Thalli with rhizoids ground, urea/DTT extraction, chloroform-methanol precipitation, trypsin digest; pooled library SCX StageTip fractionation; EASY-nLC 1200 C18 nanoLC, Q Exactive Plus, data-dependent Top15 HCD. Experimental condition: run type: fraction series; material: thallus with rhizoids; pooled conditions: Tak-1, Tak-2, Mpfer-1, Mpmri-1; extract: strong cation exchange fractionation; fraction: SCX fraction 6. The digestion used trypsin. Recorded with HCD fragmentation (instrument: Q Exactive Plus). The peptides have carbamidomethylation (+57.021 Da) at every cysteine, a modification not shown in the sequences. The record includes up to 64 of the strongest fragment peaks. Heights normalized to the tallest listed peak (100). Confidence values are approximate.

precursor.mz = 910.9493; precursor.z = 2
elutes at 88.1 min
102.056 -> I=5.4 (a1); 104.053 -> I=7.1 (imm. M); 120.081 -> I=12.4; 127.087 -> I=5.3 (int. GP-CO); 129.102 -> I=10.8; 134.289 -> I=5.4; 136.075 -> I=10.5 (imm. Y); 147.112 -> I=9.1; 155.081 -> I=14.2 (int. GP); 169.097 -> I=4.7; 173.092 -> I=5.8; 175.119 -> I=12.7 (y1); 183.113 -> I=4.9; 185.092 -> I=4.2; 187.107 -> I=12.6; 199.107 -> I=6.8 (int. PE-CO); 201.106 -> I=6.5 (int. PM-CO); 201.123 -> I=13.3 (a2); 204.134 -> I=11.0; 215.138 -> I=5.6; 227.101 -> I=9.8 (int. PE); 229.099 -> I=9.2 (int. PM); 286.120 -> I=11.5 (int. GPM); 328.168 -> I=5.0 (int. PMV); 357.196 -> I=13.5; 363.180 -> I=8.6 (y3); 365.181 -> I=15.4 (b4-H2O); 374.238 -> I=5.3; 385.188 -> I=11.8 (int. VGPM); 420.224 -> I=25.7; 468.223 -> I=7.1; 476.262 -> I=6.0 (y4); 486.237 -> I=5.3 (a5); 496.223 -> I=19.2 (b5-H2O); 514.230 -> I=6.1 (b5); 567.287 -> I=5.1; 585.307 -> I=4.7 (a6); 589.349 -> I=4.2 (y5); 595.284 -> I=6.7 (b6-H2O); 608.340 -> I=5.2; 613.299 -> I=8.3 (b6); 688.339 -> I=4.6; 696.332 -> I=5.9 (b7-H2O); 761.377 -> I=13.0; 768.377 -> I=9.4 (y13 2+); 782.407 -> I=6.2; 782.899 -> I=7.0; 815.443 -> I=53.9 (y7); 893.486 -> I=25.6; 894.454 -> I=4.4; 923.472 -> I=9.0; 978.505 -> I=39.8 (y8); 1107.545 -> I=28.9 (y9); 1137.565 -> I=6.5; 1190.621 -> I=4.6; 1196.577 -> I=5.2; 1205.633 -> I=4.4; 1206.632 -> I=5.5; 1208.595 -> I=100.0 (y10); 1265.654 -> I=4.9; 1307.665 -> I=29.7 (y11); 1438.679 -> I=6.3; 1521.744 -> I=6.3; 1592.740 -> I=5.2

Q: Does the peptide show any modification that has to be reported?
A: No, none to report.

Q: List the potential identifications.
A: EVGPMVTEYPEILGMR - firm

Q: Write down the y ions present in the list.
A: y1, y3, y4, y5, y7, y8, y9, y10, y11 and y13.

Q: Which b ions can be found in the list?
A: b5 and b6.

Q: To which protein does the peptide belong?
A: Transcription termination factor MTERF4, chloroplastic (AXG93_2782s1120, A0A176WQW9), residues 311 to 326.

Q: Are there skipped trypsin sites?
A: No, none.